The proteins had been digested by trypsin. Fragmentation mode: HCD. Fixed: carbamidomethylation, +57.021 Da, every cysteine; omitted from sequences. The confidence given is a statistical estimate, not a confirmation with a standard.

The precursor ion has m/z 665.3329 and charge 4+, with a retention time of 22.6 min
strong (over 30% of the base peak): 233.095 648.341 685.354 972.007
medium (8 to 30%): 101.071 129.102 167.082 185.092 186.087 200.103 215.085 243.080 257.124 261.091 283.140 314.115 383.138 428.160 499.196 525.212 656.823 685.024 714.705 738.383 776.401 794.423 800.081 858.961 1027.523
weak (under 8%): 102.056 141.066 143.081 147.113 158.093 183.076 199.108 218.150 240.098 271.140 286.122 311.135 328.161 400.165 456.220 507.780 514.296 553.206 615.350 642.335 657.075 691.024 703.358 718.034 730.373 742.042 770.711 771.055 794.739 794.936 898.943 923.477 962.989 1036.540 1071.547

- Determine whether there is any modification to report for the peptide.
  None.

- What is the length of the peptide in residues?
  Residues: 25.

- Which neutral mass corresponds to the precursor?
  Take the m/z, subtract 1.00728, multiply what remains by 4, and you get 2657.302 Da.

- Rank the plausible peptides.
    EMANAAQPEESTKKEGVKDTPQAAK | 99%

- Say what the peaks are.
  101.071: imm. Q, 102.056: a1, 129.102: y1-H2O, 143.081: internal AA, 147.113: y1, 158.093: internal AN-CO, 186.087: internal AN, 199.108: internal TP, 200.103: internal AQ, 218.150: y2, 233.095: a2, 243.080: b2-H2O, 257.124: internal ANA, 261.091: b2, 271.140: internal AAQ, 314.115: b3-H2O, 328.161: internal ANAA, 428.160: b4-H2O, 499.196: b5-H2O, 507.780: y10^2, 514.296: y5, 615.350: y6, 648.341: y18^3, 691.024: y19^3, 714.705: y20^3, 730.373: y7, 738.383: y21^3, 776.401: y22^3, 800.081: y23^3, 858.961: y16^2, 923.477: y17^2, 962.989: y18-H2O^2, 972.007: y18^2, 1027.523: y19-NH3^2, 1071.547: y20^2

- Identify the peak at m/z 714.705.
  The ion y20^3 gives the peak at m/z 714.705; it corresponds to the last 20 residues (AQPEESTKKEGVKDTPQAAK), charge 3+.

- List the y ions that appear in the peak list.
  y1, y2, y5, y6, y7, y10, y16, y17, y18, y19, y20, y21, y22 and y23.

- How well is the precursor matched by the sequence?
  Theory gives m/z 665.3314; the error is then +2.2 ppm.

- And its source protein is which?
  Zinc finger CCCH domain-containing protein 8 (ZC3H8, Q8N5P1), residues 102 to 126.